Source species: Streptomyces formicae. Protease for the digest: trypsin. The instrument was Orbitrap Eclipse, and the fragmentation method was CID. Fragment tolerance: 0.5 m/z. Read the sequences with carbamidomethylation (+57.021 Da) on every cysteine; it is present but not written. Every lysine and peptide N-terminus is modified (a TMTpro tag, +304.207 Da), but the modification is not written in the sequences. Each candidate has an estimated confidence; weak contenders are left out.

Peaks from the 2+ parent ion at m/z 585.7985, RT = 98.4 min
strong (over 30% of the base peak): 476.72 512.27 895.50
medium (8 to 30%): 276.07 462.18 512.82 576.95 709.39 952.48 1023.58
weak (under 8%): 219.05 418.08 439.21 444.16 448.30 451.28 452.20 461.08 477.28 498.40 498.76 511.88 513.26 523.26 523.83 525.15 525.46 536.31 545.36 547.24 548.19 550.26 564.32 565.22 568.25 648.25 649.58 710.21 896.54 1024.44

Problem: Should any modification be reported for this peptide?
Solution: No, none.

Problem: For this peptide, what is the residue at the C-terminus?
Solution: Glutamate, written E.

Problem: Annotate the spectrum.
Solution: 219.05 y2 +AE; 276.07 y3 +G; 462.18 y4 +W; 648.25 y5 +W; 523.26 b2 +FA; 709.39 b3 +W; 895.50 b4 +W; 952.48 b5 +G; 1023.58 b6 +A; 444.16 y4-H2O; 576.95 parent-H2O 2+; 710.21 b3 iso1; 896.54 b4 iso1; 1024.44 b6 iso1

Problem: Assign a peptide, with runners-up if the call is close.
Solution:
* FAWWGAE - 99%

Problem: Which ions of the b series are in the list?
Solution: b2, b3, b4, b5 and b6.

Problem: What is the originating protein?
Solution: M20/M25/M40 family metallo-hydrolase (J4032_35675, A0ABY3WW61), residues 314 to 320; the same sequence is also encoded elsewhere (other genes: 3).